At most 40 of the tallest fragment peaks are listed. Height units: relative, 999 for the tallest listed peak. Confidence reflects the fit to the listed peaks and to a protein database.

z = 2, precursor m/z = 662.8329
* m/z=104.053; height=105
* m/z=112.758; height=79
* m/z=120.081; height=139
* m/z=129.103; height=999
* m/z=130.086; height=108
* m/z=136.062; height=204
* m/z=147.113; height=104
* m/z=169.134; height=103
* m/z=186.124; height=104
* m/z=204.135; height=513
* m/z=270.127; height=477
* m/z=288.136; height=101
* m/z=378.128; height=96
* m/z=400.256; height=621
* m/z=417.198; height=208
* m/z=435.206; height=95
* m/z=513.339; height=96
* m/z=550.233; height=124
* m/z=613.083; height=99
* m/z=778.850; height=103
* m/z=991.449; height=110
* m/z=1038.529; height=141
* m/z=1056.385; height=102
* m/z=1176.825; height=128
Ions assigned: 147.11 y1 +K | 204.14 y2 +G | 400.26 y4 +PV | 513.34 y5 +L | 288.14 b2 +(fo)-MK | 435.21 b3 +F | 550.23 b4 +D | 129.10 y1-H2O | 130.09 y1-NH3 | 186.12 y2-H2O | 270.13 b2-H2O | 417.20 b3-H2O | 378.13 internal-DFD | 104.05 imm M | 120.08 imm F
Leading candidate: (fo)-MKFDFDLPVGK
Certainty: strong, 90%
Next best: none close
PTMs: formylation on the N-terminus
Chemical formula: C62H93N13O17S
Calculated monoisotopic mass: 1323.6533 Da
Explained intensity: 78%
Bonds covered: 7 of 10
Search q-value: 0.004

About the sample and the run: Experimental condition: organism: none (cell-free translation system, Escherichia coli components); material: cell-free translation products (peptides). Digestion protease: trypsin. Precursors were fragmented using HCD; instrument: Q Exactive.